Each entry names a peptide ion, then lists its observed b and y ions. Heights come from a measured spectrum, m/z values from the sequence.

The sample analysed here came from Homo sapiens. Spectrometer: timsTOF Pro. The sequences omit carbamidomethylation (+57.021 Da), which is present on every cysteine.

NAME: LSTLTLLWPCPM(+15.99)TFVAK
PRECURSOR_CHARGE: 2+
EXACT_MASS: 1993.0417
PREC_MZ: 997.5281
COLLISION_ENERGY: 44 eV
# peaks
    218.1499(1000) "y2"
    742.4709(935) "b7"
    809.4226(902) "y7"
    629.3868(793) "b6"
    1066.5060(728) "y9"
    928.5502(707) "b8"
    1252.5853(696) "y10"
    302.1711(598) "b3"
    415.2551(522) "b4"
    565.3344(500) "y5"
    1365.6694(489) "y11"
    317.2183(478) "y3"
    516.3028(261) "b5"
$$$$

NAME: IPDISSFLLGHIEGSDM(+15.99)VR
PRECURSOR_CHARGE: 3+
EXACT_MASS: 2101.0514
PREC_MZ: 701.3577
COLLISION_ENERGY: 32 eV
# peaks
    832.4091(1000) "y15++"
    530.2480(658) "y9++"
    326.1711(535) "b3"
    590.8217(522) "b11++"
    615.3008(509) "y11++"
    922.4299(482) "y8"
    809.3458(399) "y7"
    760.3876(373) "b7"
    888.9511(364) "y16++"
    526.2871(342) "b5"
    711.8850(342) "b13++"
    946.4645(342) "y17++"
    558.7587(329) "y10++"
    671.8428(324) "y12++"
    623.2817(320) "y5"
    439.2551(294) "b4"
    613.3192(290) "b6"
    745.3770(281) "y13++"
    994.9910(268) "y18++"
    680.3032(237) "y6"
    421.2228(228) "y3"
    740.3958(219) "b14++"
    986.5557(219) "b9"
    1342.6783(206) "y12"
    647.3637(197) "b12++"
    873.4716(184) "b8"
    914.9429(180) "b17++"
    536.2497(175) "y4"
    788.8931(162) "y14++"
    1059.4888(53) "y9"
    841.4252(44) "b16++"
    1116.5103(44) "y10"
$$$$

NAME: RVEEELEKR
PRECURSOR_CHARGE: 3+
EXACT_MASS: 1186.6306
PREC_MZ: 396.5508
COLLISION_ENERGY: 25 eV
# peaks
    514.2620(1000) "b4"
    643.3046(794) "b5"
    432.2565(732) "y3"
    385.2194(680) "b3"
    303.2139(629) "y2"
    545.3406(598) "y4"
    1013.5262(443) "b8"
    674.3832(247) "y5"
    756.3887(227) "b6"
$$$$

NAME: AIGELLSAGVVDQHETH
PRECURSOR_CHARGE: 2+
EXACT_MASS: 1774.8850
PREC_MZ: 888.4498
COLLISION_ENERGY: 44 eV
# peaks
    651.2845(1000) "y5"
    755.4298(578) "b8"
    1092.5068(470) "y10"
    684.3926(446) "b7"
    865.3799(422) "y7"
    371.1925(374) "b4"
    484.2766(374) "b5"
    766.3115(361) "y6"
    1021.4697(349) "y9"
    1179.5389(337) "y11"
    597.3607(301) "b6"
$$$$

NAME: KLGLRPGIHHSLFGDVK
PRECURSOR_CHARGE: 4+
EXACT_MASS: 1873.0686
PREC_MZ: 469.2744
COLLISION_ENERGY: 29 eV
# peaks
    246.1812(1000) "y2"
    576.8116(968) "y10++"
    555.3382(895) "b10++"
    568.3929(821) "b5"
    814.9547(737) "b15++"
    565.2980(716) "y5"
    418.2296(674) "y4"
    678.3821(674) "y6"
    451.7402(653) "y8++"
    722.4672(621) "b7"
    765.4141(610) "y7"
    486.8087(589) "b9++"
    835.5512(558) "b8"
    972.6102(411) "b9"
    1039.5320(253) "y9"
    902.4730(242) "y8"
$$$$

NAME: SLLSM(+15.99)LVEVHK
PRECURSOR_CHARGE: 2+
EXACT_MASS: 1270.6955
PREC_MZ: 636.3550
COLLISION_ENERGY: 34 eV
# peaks
    871.4706(1000) "y7"
    724.4352(940) "y6"
    512.2827(860) "y4"
    958.5026(830) "y8"
    1125.5973(720) "b10"
    548.2748(700) "b5"
    760.4274(690) "b7"
    284.1717(600) "y2"
    314.2074(530) "b3"
    383.2401(530) "y3"
    1071.5867(520) "y9"
    401.2395(500) "b4"
    611.3511(480) "y5"
    889.4699(460) "b8"
    661.3589(410) "b6"
    201.1234(100) "b2"
$$$$

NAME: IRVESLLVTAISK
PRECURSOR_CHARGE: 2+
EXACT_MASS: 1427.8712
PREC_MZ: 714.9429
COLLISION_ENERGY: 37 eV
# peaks
    1082.6569(1000) "b10"
    698.4196(823) "b6"
    811.5036(823) "b7"
    519.3137(601) "y5"
    347.2289(584) "y3"
    910.5720(509) "b8"
    234.1448(460) "y2"
    418.2660(431) "y4"
    498.3035(376) "b4"
    1011.6197(365) "b9"
    585.3355(215) "b5"
    1195.7408(208) "b11"
    618.3821(204) "y6"
    731.4662(182) "y7"
    1282.7729(159) "b12"
    1060.6249(111) "y10"
    270.1924(108) "b2"
    931.5823(82) "y9"
    369.2609(80) "b3"
    844.5502(62) "y8"
    1159.6932(57) "y11"
$$$$

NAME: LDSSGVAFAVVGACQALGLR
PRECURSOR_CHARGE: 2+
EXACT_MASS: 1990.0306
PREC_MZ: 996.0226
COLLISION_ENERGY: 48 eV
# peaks
    559.2722(1000) "b6"
    817.4349(727) "y7"
    1143.6302(675) "y11"
    888.4720(624) "y8"
    630.3093(603) "b7"
    529.3456(587) "y5"
    1044.5619(557) "y10"
    945.4935(490) "y9"
    848.4149(464) "b9"
    460.2038(459) "b5"
    777.3777(454) "b8"
    345.2245(417) "y3"
    947.4833(402) "b10"
    403.1823(392) "b4"
    316.1503(299) "b3"
    1214.6674(299) "y12"
    458.3085(294) "y4"
    1046.5516(289) "b11"
    288.2030(253) "y2"
    1174.6102(237) "b13"
    657.4042(144) "y6"
    1361.7358(134) "y13"
    1432.7729(113) "y14"
$$$$

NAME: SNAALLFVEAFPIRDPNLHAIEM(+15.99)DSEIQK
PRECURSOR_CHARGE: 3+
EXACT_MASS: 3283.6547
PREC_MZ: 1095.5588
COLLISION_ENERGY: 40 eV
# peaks
    570.3246(1000) "b6"
    273.1194(986) "b3"
    816.4614(986) "b8"
    1341.1732(817) "b24++"
    1061.5334(761) "y18++"
    1449.2106(732) "b26++"
    604.3301(648) "y5"
    820.9011(648) "y14++"
    945.5040(648) "b9"
    717.3930(634) "b7"
    457.2405(620) "b5"
    1235.1075(451) "y21++"
    344.1565(366) "b4"
    658.8112(310) "y11++"
$$$$

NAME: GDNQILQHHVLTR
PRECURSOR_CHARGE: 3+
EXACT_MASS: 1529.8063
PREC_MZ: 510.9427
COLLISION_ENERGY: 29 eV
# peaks
    762.4370(1000) "y6"
    625.3780(758) "y5"
    502.2934(636) "y8++"
    558.8354(616) "y9++"
    445.7514(596) "y7++"
    381.7221(565) "y6++"
    488.3191(565) "y4"
    415.1572(556) "b4"
    1003.5796(465) "y8"
    389.2507(354) "y3"
    1116.6637(252) "y9"
    890.4955(101) "y7"
$$$$

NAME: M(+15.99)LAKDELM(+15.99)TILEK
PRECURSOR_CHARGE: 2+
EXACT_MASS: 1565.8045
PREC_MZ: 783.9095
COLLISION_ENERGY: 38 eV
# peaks
    261.1267(1000) "b2"
    276.1554(921) "y2"
    332.1638(829) "b3"
    389.2395(803) "y3"
    575.2858(737) "b5"
    502.3235(592) "y4"
    750.4066(592) "y6"
    1065.4955(408) "b9"
    1178.5796(303) "b10"
    603.3712(263) "y5"
    817.4124(132) "b7"
$$$$

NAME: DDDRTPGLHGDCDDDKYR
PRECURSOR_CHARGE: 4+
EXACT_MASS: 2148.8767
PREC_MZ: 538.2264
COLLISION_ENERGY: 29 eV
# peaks
    338.1823(1000) "y2"
    466.2773(828) "y3"
    603.2369(779) "b5"
    757.3111(736) "b7"
    870.3952(693) "b8"
    572.2222(620) "y9++"
    640.7516(601) "y10++"
    348.6692(577) "y5++"
    486.1980(577) "y7++"
    406.1827(564) "y6++"
    725.8044(546) "y12++"
    504.2307(528) "b9++"
    785.2972(521) "b14++"
    435.7012(454) "b8++"
    502.1892(448) "b4"
    291.1557(429) "y4++"
    811.3581(411) "y6"
    696.3311(374) "y5"
    581.3042(337) "y4"
    670.2702(313) "b12++"
    1143.4371(270) "y9"
    727.7837(251) "b13++"
    774.3308(160) "y13++"
    1179.5026(160) "b11"
    697.2937(141) "y11++"
    971.3887(129) "y7"
$$$$

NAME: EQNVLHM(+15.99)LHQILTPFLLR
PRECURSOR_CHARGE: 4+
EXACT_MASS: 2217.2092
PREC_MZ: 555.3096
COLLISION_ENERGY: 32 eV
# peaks
    645.4083(1000) "y5"
    401.2871(955) "y3"
    746.4559(667) "y6"
    859.5400(606) "y7"
    548.3555(470) "y4"
    559.7742(364) "b9++"
    868.3982(364) "b7"
    1118.5411(182) "b9"
$$$$